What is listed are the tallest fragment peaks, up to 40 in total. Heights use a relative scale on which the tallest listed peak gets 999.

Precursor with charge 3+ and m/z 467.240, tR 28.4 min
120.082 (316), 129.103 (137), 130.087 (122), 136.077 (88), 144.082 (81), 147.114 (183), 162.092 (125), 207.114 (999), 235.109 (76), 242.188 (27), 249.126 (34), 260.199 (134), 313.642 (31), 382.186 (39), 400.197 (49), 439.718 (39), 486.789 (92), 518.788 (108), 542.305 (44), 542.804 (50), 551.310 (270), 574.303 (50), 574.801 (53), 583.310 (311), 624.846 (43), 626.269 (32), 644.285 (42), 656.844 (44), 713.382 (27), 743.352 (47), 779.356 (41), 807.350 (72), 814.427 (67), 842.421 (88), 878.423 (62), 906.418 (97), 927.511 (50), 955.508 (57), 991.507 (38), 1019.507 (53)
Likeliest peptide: SFENRPM(ox)YVLK
ID confidence: 90%
Runners-up: nothing close
Modifications: oxidation on M7
Elemental formula: C63H98N16O18S
Share of listed intensity explained: 73%
Bond coverage: 5 of 10
Neutral mass: 1398.698 Da
Residues the ladder does not order: N4-V9
Fragment matches: 120.082 = imm F; 129.103 = y1-H2O; 130.087 = y1-NH3; 136.077 = imm Y; 147.114 = y1; 207.114 = a2; 235.109 = b2; 242.188 = y2-H2O; 260.199 = y2; 382.186 = int. ENR-H2O; 400.197 = int. ENR; 486.789 = y8-CH4SO²⁺; 518.788 = y8²⁺; 551.310 = y9-CH4SO²⁺; 574.303 = y9-H2O²⁺; 574.801 = y9-NH3²⁺; 583.310 = y9²⁺; 624.846 = y10-CH4SO²⁺; 656.844 = y10²⁺

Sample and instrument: Organism of origin: Homo sapiens. Fragmented by HCD.